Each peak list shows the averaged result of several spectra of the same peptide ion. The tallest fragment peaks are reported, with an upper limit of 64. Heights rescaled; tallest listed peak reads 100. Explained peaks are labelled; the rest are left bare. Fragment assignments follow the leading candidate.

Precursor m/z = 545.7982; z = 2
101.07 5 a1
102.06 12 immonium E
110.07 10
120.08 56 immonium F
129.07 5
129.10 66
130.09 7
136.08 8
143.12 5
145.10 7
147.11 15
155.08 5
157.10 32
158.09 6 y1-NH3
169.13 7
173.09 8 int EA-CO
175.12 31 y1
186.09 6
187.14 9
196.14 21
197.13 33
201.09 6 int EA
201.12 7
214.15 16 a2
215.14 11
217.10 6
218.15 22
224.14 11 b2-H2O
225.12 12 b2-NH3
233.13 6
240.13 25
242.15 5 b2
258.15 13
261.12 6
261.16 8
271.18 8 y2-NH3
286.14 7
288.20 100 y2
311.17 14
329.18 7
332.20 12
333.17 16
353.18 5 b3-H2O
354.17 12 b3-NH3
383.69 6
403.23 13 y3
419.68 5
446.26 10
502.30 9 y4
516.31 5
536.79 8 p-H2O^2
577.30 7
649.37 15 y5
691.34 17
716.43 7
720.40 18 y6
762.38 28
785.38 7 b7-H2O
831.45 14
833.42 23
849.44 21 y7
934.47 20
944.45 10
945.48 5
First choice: QLEAFVDLR, firm
Modifications: none
Molecular formula: C49H79N13O15
Intensity explained: 41%
Backbone bonds with an ion: 7 of 8
Stretches of unproven order: Q1-L2

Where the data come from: The sample was obtained from Escherichia coli. For these spectra the fragmentation method was HCD.